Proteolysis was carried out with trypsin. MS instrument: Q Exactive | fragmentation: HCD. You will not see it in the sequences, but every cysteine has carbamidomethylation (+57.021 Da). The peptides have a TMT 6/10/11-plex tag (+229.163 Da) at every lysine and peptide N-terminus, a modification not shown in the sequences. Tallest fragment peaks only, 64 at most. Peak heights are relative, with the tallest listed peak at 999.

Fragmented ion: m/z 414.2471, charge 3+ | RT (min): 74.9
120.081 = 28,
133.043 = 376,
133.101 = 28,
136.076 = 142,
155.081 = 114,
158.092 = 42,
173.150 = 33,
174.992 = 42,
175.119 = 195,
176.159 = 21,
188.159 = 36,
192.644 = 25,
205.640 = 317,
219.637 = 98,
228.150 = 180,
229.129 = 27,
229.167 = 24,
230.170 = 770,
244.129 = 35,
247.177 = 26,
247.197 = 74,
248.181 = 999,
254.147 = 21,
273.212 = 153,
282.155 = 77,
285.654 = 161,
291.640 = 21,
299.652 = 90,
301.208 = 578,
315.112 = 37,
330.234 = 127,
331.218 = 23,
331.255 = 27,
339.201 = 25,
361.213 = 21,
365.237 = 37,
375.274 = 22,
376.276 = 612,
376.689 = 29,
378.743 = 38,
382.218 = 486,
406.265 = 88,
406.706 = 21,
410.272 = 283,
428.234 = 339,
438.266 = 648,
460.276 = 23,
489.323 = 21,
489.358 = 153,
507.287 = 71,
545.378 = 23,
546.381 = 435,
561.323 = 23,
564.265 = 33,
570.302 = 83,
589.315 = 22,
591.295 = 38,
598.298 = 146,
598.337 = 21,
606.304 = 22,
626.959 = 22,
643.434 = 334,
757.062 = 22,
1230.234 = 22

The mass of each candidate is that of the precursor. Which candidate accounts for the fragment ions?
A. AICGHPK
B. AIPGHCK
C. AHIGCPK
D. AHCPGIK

D
How many b and y ions match? 2 for A, 2 for B, 4 for C and 10 for D.

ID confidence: near certain, 99%
Peak identities:
376.276	y(1)+
489.358	y(2)+
546.381	y(3)+
643.434	y(4)+
301.208	b(1)+
438.266	b(2)+
219.637	b(2)++
598.298	b(3)+
299.652	b(3)++
376.689	b(5)++
273.212	a(1)+
410.272	a(2)+
570.302	a(3)+
315.112	CPG internal
133.043	immonium C(cam)
230.170	whole tag